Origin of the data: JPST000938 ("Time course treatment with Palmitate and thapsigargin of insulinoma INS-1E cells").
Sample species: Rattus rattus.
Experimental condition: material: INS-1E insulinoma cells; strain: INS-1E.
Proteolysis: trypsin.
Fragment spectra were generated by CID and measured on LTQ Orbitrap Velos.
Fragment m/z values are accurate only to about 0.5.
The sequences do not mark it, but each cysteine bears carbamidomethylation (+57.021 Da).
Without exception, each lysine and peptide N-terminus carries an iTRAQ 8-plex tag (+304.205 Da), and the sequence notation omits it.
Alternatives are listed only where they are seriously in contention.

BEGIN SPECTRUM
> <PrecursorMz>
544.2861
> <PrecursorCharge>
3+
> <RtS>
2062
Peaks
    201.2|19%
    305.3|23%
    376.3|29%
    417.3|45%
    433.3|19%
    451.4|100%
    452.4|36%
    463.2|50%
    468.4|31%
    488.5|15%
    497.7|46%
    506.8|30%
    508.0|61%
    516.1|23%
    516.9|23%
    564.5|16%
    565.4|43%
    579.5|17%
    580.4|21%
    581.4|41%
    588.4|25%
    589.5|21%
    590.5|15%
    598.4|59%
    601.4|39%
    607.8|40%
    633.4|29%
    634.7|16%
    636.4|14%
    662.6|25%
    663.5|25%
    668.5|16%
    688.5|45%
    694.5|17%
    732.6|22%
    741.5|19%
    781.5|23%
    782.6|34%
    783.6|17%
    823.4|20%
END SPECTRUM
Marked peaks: y3 417.3, b1 468.4, b6(2+) 516.1, b2 581.4, y5 601.4, b8(2+) 607.8, y6 688.5, b3 741.5
Hits:
  YICTTSAIQNR - 0.99
PTMs: only the fixed ones | Molecular formula: C62[13C]7H115N20[15N]O22S | Precursor mass error: -5.3 ppm | Bonds covered: 6 of 10 | Order not fixed by the main ion series: A7-I8, Q9-R11